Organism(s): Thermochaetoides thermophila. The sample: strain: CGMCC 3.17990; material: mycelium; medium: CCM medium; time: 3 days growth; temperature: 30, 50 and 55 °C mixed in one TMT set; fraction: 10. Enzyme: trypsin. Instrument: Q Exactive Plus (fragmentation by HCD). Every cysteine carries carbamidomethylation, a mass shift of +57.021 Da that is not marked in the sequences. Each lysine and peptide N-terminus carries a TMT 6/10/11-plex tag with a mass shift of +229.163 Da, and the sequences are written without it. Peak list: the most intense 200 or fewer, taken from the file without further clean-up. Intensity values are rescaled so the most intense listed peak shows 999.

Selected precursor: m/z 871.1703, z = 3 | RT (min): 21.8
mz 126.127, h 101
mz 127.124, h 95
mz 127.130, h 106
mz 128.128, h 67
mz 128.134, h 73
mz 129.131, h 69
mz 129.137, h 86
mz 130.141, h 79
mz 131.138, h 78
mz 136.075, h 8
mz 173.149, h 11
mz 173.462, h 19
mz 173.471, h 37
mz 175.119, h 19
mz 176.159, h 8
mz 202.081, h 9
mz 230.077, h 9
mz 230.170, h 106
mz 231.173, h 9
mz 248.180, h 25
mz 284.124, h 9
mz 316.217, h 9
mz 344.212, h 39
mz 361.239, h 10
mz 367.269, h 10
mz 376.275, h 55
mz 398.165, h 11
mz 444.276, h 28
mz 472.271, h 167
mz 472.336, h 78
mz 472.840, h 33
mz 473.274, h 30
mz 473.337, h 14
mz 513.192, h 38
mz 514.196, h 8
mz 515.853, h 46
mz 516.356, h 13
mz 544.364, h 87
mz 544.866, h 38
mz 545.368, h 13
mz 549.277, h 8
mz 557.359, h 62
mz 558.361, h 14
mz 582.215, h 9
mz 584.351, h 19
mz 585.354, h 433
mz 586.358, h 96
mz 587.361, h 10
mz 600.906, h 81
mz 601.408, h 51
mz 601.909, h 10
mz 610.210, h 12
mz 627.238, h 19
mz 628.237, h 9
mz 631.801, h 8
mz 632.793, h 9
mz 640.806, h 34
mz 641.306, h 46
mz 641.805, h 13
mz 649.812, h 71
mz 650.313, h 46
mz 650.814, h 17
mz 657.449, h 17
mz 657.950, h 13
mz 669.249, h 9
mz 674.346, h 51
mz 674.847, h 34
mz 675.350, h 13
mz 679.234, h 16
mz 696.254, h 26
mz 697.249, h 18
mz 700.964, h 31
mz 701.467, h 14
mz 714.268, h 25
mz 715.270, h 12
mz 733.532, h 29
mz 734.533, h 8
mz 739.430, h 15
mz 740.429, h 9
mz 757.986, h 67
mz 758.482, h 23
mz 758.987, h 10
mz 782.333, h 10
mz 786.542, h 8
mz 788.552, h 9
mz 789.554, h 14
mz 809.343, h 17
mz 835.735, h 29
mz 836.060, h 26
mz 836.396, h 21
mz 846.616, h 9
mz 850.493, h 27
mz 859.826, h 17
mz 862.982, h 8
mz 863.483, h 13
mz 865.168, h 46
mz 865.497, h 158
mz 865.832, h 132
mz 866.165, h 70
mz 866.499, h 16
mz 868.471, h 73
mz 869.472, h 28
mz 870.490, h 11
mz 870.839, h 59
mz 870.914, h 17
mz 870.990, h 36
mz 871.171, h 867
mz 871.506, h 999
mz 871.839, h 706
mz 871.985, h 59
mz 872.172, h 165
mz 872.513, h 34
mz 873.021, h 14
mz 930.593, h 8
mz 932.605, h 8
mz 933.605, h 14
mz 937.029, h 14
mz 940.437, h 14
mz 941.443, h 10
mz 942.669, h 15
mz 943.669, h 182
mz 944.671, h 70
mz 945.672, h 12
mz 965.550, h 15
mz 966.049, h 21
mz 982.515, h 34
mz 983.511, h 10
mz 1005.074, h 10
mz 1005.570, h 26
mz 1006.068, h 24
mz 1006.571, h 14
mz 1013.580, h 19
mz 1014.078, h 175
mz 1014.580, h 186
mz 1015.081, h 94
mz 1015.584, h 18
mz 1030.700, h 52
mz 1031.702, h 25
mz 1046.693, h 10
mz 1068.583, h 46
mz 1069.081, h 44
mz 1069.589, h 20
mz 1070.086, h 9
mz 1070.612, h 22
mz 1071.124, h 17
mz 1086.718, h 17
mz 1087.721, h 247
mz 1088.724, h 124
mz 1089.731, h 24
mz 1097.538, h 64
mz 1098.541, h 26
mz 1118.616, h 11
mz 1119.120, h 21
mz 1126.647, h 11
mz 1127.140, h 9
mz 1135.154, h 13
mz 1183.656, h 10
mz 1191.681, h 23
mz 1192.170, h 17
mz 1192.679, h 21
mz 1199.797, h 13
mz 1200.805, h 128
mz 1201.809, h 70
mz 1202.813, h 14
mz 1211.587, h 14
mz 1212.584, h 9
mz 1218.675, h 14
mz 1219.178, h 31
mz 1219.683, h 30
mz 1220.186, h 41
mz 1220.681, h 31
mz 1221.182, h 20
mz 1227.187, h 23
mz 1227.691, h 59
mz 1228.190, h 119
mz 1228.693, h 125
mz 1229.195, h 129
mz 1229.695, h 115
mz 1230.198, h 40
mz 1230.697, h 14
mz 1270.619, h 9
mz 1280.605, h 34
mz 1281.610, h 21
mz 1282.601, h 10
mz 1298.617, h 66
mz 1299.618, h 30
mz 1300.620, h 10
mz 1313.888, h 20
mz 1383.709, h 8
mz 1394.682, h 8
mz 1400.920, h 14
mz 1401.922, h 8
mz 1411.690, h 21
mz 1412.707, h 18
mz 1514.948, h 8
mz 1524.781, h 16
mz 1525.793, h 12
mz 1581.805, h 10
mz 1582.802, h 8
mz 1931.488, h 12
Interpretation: NQLPGENDNSIIGSPLKK
Reliability: secure
Mods: only the fixed ones
Elemental formula: C106[13C]12H198N27[15N]3O35
Theoretical neutral mass: 2610.4950 Da
Share of listed intensity explained: 78%
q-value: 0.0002
Residues whose order the peaks leave open: none
Fragment matches:
126.127  reporter
127.124  reporter
127.130  reporter
128.128  reporter
128.134  reporter
129.131  reporter
129.137  reporter
130.141  reporter
131.138  reporter
202.081  int. NS
230.077  int. ND
230.170  tag ion
231.173  tag ion iso1
284.124  int. PGE
316.217  a1
344.212  b1
367.269  y2(2+)
376.275  y1
398.165  int. PGEN
444.276  a2
472.271  b2
472.336  y4(2+)
472.840  y4(2+) iso1
473.274  b2 iso1
473.337  y4(2+) iso2
513.192  int. PGEND
514.196  int. PGEND iso1
515.853  y5(2+)
516.356  y5(2+) iso1
544.364  y6(2+)
544.866  y6(2+) iso1
545.368  y6(2+) iso2
557.359  a3
558.361  a3 iso1
585.354  b3
586.358  b3 iso1
587.361  b3 iso2
600.906  y7(2+)
601.408  y7(2+) iso1
601.909  y7(2+) iso2
627.238  int. PGENDN
628.237  int. PGENDN iso1
657.449  y8(2+)
657.950  y8(2+) iso1
700.964  y9(2+)
701.467  y9(2+) iso1
733.532  y2
734.533  y2 iso1
739.430  b5
740.429  b5 iso1
757.986  y10(2+)
758.482  y10(2+) iso1
758.987  y10(2+) iso2
846.616  y3
865.168  prec-18(3+)
865.497  prec-17(3+)
865.832  prec-17(3+) iso1
866.165  prec-17(3+) iso2
866.499  prec-17(3+) iso3
868.471  b6
869.472  b6 iso1
871.171  prec(3+)
871.506  prec(3+) iso1
871.839  prec(3+) iso2
872.172  prec(3+) iso3
943.669  y4
944.671  y4 iso1
945.672  y4 iso2
965.550  y14(2+)
966.049  y14(2+) iso1
982.515  b7
983.511  b7 iso1
1005.074  y15-18(2+)
1005.570  y15-17(2+)
1006.068  y15-17(2+) iso1
1006.571  y15-17(2+) iso2
1014.078  y15(2+)
1014.580  y15(2+) iso1
1015.081  y15(2+) iso2
1015.584  y15(2+) iso3
1030.700  y5
1031.702  y5 iso1
1070.612  y16(2+)
1087.721  y6
1088.724  y6 iso1
1089.731  y6 iso2
1097.538  b8
1098.541  b8 iso1
1118.616  b17(2+)
1119.120  b17(2+) iso1
1200.805  y7
1201.809  y7 iso1
1202.813  y7 iso2
1211.587  b9
1212.584  b9 iso1
1270.619  a10
1280.605  b10-18
1281.610  b10-18 iso1
1298.617  b10
1299.618  b10 iso1
1300.620  b10 iso2
1313.888  y8
1383.709  a11
1394.682  b11-17
1400.920  y9
1401.922  y9 iso1
1411.690  b11
1524.781  b12
1525.793  b12 iso1
1581.805  b13
1582.802  b13 iso1